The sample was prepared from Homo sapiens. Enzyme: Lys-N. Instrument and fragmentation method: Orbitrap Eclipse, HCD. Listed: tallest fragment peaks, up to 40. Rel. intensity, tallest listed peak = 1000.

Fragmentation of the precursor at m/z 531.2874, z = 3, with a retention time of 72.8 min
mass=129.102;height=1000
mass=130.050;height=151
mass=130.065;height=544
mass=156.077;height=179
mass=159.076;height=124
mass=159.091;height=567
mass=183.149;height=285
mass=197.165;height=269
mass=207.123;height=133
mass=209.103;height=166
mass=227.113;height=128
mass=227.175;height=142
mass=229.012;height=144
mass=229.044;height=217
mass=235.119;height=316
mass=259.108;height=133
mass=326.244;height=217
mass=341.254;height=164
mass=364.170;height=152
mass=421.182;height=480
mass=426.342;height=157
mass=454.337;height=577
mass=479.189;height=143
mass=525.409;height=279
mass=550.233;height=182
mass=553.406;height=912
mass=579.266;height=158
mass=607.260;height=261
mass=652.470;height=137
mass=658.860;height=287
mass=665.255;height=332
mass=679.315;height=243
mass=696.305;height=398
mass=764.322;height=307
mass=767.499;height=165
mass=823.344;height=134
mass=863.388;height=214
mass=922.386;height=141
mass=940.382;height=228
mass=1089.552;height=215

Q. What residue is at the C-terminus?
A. Alanine (A)

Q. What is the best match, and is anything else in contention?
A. KVLLVVDEPHADWA 99%

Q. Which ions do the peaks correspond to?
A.
159.091,Imm-W
326.244,internal VLL
341.254,b3
421.182,internal PHAD
426.342,a4
454.337,b4
479.189,internal DEPH
525.409,a5
553.406,b5
607.260,internal PHADW
652.470,b6
658.860,b12^2
696.305,y6
767.499,b7
940.382,y8